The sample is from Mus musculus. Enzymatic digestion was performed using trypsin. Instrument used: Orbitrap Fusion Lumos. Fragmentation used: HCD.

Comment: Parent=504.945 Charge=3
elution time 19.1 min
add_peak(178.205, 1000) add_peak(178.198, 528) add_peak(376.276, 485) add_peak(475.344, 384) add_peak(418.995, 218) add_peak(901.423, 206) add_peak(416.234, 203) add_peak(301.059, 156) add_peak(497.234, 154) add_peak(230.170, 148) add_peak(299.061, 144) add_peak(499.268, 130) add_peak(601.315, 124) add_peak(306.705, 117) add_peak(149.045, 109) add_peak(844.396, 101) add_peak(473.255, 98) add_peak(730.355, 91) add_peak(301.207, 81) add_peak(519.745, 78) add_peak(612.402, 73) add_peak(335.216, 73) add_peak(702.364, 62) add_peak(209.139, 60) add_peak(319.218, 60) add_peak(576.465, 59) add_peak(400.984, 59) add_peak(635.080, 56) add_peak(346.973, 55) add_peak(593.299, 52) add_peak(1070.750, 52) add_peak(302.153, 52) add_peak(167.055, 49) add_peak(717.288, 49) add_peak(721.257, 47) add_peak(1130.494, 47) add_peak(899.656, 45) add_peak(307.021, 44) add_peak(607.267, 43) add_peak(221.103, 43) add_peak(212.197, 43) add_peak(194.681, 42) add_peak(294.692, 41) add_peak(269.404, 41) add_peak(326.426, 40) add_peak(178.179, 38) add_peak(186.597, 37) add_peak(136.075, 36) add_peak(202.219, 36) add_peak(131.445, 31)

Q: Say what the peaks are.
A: 230.170 = whole tag | 301.207 = b1 | 306.705 = y3^2 | 335.216 = y4^2 | 376.276 = y1 | 416.234 = b2 | 473.255 = b3 | 475.344 = y2 | 499.268 = parent-NH3^3 | 519.745 = b8^2 | 601.315 = b4 | 612.402 = y3 | 702.364 = a5 | 730.355 = b5 | 844.396 = b6 | 901.423 = b7

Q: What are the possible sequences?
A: [+229.1629]-AN[+0.9840]GQENGHVK[+229.1629] (prob. 99%)

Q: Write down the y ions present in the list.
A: y1, y2, y3 and y4.